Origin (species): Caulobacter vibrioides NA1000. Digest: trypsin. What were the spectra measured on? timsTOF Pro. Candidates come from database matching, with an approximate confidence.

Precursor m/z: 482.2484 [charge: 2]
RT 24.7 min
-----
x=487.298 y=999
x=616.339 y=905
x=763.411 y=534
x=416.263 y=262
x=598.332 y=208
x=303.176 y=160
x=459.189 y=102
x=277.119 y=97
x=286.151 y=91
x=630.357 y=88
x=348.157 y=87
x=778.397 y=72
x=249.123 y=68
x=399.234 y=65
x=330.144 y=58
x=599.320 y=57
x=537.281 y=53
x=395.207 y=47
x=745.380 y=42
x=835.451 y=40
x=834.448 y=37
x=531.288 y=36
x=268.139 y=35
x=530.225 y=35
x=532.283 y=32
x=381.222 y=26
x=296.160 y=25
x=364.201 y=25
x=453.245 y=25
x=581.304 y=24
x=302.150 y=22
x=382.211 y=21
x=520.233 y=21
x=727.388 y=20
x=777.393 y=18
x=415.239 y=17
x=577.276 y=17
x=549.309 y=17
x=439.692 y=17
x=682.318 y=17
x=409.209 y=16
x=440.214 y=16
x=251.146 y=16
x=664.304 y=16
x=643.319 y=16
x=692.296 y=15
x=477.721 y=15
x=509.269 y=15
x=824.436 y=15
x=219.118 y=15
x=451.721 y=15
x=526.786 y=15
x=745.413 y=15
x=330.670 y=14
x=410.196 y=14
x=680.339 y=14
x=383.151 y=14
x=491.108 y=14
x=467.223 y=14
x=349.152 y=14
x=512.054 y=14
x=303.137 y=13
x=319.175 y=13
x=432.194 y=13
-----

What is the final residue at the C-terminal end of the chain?
It is arginine (R).

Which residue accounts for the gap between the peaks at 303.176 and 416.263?
The peaks are 113.087 apart, matching leucine or isoleucine (L/I) with residue mass 113.084.

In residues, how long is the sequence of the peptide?
Residue count: 8.

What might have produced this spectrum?
EAFEAIQR
Probability correct: 0.99

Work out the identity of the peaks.
m/z 249.12: int(FE-CO)
m/z 277.12: int(FE)
m/z 286.15: y2-NH3
m/z 303.18: y2
m/z 330.14: b3-H2O
m/z 348.16: b3
m/z 382.21: y6^2
m/z 399.23: y3-NH3
m/z 409.21: y7-NH3^2
m/z 416.26: y3
m/z 459.19: b4-H2O
m/z 487.30: y4
m/z 530.23: b5-H2O
m/z 598.33: y5-H2O
m/z 599.32: y5-NH3
m/z 616.34: y5
m/z 643.32: b6-H2O
m/z 745.41: y6-H2O
m/z 763.41: y6
m/z 834.45: y7
m/z 835.45: y7 M+1

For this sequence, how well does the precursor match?
From the calculated m/z, 482.2483, an error of +0.1 ppm follows.

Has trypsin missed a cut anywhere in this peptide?
Zero.

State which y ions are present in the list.
y2, y3, y4, y5, y6 and y7.

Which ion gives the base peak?
The peak at m/z 487.298 comes from y4, that is, the last 4 residues (AIQR), charge 1+.